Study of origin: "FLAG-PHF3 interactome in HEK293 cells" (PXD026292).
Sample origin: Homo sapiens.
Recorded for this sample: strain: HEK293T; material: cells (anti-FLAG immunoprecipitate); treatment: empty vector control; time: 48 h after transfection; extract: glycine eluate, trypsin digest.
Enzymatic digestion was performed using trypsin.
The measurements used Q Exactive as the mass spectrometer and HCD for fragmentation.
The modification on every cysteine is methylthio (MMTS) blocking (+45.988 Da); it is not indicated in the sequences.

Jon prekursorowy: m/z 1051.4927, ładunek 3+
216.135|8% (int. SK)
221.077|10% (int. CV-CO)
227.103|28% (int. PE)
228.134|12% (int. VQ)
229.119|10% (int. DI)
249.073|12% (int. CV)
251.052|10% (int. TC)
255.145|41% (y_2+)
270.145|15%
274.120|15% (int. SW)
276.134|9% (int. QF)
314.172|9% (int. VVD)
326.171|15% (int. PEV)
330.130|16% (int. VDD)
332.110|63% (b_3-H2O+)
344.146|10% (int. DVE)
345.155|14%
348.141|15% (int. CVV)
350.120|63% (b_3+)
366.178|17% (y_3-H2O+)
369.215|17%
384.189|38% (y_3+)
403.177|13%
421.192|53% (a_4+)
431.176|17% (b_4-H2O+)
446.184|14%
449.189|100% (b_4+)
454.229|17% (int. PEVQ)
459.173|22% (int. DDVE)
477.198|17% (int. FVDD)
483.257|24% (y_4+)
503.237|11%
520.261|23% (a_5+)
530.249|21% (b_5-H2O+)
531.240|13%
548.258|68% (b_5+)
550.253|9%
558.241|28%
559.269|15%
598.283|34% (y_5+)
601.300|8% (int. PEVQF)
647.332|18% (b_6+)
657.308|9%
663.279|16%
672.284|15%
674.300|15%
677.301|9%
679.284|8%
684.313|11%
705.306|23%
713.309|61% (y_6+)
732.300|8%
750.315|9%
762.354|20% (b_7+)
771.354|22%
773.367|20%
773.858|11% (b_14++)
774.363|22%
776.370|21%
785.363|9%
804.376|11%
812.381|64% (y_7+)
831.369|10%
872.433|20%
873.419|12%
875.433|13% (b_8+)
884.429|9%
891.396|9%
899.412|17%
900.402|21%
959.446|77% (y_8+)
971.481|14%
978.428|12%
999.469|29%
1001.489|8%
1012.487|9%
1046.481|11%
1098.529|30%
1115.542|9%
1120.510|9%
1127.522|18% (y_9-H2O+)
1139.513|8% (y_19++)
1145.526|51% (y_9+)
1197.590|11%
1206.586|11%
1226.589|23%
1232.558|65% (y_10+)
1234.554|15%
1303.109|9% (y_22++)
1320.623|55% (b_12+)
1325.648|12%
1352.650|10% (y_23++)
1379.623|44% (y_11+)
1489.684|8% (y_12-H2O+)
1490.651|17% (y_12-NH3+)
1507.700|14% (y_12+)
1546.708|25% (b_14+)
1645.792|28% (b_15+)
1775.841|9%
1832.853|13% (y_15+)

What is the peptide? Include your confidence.
VTCVVVDISKDDPEVQFSWFVDDVEVH 0.98

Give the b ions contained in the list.
b3, b4, b5, b6, b7, b8, b12, b14 and b15.

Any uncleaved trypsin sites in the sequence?
Missed sites: 1, after K10.

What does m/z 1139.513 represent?
The identity of the m/z 1139.513 peak is y_19++: the last 19 residues (SKDDPEVQFSWFVDDVEVH), charge 2+.